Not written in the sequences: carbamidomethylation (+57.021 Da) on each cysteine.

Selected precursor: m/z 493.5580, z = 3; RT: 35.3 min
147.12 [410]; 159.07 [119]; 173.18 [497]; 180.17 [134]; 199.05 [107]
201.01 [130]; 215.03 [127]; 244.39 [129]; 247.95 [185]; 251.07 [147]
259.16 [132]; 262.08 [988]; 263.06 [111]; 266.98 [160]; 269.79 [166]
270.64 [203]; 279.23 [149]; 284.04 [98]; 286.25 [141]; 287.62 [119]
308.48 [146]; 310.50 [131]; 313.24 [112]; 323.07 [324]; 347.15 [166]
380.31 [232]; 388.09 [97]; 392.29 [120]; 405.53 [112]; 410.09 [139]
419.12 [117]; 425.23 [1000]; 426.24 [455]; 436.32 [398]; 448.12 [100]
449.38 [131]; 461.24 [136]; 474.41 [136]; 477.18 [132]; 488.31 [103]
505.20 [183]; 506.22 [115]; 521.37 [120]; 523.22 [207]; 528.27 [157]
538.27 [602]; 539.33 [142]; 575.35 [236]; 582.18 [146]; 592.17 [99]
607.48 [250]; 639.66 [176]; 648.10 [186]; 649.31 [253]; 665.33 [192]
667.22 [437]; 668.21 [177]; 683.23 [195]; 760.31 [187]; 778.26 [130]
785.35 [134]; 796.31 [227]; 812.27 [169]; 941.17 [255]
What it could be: {"GQHLSCEEIYDK": "secure"}
PTMs: only the fixed ones
Error: +1.0 ppm
Matched intensity: 44%
Cleavages seen: 9 of 11
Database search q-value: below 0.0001
Protein match: Transcriptional regulator, Fur family (HMPREF0389_00964, D6GQI9)
Protein positions: 39-50
Neutral mass: 1477.652 Da
Stretches of unproven order: G1-H3
Ion assignments:
y(1) 147.12
y(2) 262.08
y(4)++ 269.79
b(3) 323.07
b(4)-NH3 419.12
y(3) 425.23
b(4) 436.32
b(5)-H2O 505.20
b(5) 523.22
y(4) 538.27
y(4) 13C 539.33
y(5)-H2O 649.31
y(5) 667.22
y(5) 13C 668.21
b(6) 683.23
y(6) 796.31
b(7) 812.27

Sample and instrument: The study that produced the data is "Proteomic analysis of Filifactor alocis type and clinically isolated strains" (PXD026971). Organism: Filifactor alocis. Sample conditions: material: cells; medium: fastidious anaerobe agar; time: 3 days; extract: tryptic digest (PreOmics iST). Proteins were digested with trypsin. Instrument: Orbitrap Fusion (fragmentation by HCD). The fragment scans are low resolution (about ±0.5 m/z).